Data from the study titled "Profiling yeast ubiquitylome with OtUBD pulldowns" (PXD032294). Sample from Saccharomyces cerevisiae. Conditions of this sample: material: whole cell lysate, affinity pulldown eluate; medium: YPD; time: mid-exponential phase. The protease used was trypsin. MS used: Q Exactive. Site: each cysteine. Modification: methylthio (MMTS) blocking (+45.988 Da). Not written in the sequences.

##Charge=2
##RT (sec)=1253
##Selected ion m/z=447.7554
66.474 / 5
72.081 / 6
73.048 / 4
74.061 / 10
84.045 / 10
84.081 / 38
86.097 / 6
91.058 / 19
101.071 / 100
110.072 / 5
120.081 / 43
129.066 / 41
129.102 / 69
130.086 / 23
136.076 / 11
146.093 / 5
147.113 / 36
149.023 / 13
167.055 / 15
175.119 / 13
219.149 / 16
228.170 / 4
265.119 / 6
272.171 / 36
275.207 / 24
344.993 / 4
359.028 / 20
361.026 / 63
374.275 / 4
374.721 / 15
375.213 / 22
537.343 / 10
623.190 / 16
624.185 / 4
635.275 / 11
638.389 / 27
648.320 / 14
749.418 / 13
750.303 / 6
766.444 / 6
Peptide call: GAQTYVKK
Confidence: 0.99
Could also be: none in contention
Modifications: none
Formula: C40H67N11O12
Share of listed intensity explained: 60%
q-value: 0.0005
From protein: Translationally-controlled tumor protein homolog (TMA19, P35691)
Neutral mass: 893.496 Da
Order not shown by the fragments: G1-A2
Ion assignments: y1 = 147.113 | y2 = 275.207 | y3 = 374.275 | y4 = 537.343 | y5 = 638.389 | y6 = 766.444 | b2 = 129.066 | y1-H2O = 129.102 | y1-NH3 = 130.086 | y6-NH3 = 749.418 | y6-H2O++ = 374.721 | y6-NH3++ = 375.213 | a2 = 101.071 | VK internal = 228.170 | TY internal = 265.119 | imm. V = 72.081 | imm. T = 74.061 | imm. Q-NH3 = 84.045 | imm. K-NH3 = 84.081 | imm. Y = 136.076